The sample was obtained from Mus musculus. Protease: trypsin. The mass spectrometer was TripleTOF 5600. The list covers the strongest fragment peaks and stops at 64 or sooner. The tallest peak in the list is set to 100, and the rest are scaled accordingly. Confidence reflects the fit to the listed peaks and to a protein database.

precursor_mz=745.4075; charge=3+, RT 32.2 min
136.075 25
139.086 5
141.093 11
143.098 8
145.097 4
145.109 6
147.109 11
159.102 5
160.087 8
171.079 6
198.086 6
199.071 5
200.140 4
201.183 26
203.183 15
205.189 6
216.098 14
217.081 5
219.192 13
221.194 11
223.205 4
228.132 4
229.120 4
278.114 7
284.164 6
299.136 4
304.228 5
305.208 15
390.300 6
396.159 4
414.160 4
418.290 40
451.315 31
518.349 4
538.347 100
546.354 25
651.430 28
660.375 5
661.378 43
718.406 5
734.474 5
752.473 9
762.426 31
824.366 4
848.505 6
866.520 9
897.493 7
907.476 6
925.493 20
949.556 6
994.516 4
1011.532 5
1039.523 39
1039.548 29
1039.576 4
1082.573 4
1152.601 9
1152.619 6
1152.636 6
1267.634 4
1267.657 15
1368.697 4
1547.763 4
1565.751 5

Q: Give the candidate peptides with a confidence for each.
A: {"[iTRAQ8plex]-LQDTYNLDTNTISK[iTRAQ8plex]": "99%"}

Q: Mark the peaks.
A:
m/z 451.315: y1
m/z 538.347: y2
m/z 651.430: y3
m/z 752.473: y4
m/z 866.520: y5
m/z 1082.573: y7
m/z 418.290: b1
m/z 546.354: b2
m/z 661.378: b3
m/z 762.426: b4
m/z 925.493: b5
m/z 1039.548: b6
m/z 1152.619: b7
m/z 1267.657: b8
m/z 1368.697: b9
m/z 734.474: y4-H2O
m/z 848.505: y5-H2O
m/z 949.556: y6-H2O
m/z 907.476: b5-H2O
m/z 1565.751: b11-H2O
m/z 390.300: a1
m/z 518.349: a2
m/z 897.493: a5
m/z 1011.532: a6
m/z 198.086: internal-TN-H2O
m/z 199.071: internal-DT-H2O
m/z 200.140: internal-NL-CO
m/z 216.098: internal-TN
m/z 217.081: internal-DT
m/z 228.132: internal-NL
m/z 278.114: internal-YN
m/z 136.075: Imm-Y
m/z 305.208: cleaved tag

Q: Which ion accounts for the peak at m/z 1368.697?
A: Assignment for m/z 1368.697: b9, i.e. the first 9 residues (LQDTYNLDT), charge 1+.

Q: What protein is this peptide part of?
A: Prolyl 4-hydroxylase subunit alpha-1 (P4ha1, Q60715), residues 137 to 150.